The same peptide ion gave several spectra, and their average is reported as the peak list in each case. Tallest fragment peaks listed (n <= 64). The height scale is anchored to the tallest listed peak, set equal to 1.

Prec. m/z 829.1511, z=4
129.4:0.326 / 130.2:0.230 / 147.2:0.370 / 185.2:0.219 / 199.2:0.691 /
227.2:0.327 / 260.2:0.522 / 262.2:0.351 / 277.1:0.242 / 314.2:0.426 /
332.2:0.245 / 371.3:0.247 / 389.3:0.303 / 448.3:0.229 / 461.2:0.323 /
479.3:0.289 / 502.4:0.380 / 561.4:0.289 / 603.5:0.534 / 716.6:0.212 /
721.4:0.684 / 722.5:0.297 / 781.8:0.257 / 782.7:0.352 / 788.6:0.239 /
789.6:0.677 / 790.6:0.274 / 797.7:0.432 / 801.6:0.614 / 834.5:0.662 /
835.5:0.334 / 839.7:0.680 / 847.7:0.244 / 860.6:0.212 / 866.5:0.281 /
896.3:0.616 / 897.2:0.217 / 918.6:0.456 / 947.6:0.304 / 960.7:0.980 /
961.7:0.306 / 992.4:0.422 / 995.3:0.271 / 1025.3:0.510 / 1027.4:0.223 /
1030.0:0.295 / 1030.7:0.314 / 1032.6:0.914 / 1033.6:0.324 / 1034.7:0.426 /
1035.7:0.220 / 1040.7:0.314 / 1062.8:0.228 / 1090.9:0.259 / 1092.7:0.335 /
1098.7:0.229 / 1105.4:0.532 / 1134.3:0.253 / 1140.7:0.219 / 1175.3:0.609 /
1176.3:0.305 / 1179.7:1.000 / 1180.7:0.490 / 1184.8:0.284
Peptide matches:
1. LLIDQDHGLSPPPHAQEAC(+57.02)EASLLC(+57.02)LADDK: 0.99
Formula: C141H225N39O49S2
Monoisotopic mass: 3312.5755 Da
Explained intensity: 35%
Bond coverage: 15 of 29
Interpreted peaks:
147.2,y1
199.2,a2
227.2,b2
262.2,y2
448.3,y4
561.4,y5
721.4,y6
722.5,y6 isotope
834.5,y7
860.6,b16 2+
918.6,b25 3+
947.6,y8
960.7,b18 2+
992.4,y27 3+
1030.0,y28 3+
1034.7,y9
1035.7,y9 isotope
1040.7,b19 2+
1092.7,b10
1105.4,b20 2+
1140.7,b21 2+

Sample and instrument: The sample originates from Zea mays. How were the ions fragmented? By HCD. Fragment tolerance: 0.5 m/z.